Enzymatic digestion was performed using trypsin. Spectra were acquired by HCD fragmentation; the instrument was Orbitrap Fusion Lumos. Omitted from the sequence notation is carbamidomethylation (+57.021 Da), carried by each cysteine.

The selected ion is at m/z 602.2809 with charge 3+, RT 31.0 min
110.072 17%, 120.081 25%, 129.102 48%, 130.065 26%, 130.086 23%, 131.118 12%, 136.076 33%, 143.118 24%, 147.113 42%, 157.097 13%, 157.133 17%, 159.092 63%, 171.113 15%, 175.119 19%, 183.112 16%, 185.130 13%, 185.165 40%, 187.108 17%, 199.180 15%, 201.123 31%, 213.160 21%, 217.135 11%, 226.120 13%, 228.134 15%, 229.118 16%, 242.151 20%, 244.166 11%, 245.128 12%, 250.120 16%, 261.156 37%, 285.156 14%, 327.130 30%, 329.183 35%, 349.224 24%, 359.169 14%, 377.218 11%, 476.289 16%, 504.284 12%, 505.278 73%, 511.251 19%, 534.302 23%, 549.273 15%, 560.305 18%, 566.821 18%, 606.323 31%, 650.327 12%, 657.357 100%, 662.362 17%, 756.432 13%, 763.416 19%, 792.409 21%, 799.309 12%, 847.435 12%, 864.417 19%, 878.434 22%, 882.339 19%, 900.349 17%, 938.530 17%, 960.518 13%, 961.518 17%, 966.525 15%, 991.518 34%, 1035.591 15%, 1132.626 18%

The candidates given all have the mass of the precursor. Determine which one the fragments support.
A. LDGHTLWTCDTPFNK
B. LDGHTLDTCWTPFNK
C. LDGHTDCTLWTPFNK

It's C: LDGHTDCTLWTPFNK. The number of matched b and y ions is 5 for A, 6 for B and 8 for C.

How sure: 99%
Marked peaks: 505.278 y4; 159.092 W immonium; 129.102 y1-H2O; 147.113 y1; 261.156 y2; 606.323 y5; 201.123 a2; 120.081 F immonium; 130.086 y1-NH3; 792.409 y6; 882.339 b8-H2O; 110.072 H immonium; 900.349 b8; 229.118 b2; 359.169 int. PFN; 799.309 b7